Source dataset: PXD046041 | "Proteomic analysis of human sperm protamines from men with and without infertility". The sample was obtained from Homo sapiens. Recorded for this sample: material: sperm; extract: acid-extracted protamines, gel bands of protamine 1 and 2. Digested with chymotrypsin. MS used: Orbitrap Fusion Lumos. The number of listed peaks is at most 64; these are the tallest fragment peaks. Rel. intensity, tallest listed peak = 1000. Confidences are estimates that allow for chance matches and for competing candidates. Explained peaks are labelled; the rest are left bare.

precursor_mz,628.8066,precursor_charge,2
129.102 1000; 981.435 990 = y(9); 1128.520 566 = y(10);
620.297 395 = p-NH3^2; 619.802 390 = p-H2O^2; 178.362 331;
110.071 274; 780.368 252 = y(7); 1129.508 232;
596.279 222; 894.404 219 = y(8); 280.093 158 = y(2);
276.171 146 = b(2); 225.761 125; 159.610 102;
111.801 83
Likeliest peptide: KFSNSGSRITC(+57.02) [near certain]
Modified residues: carbamidomethylation on C11 | Chemical formula: C51H85N17O18S | Monoisotopic mass: 1255.5979 Da | Precursor error: +0.6 ppm | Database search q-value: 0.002 | Source protein: Phospholipase A2, membrane associated (PLA2G2A, P14555) | Measured neutral mass: 1255.599 Da | Order taken from the database: S5-I9, T10-C11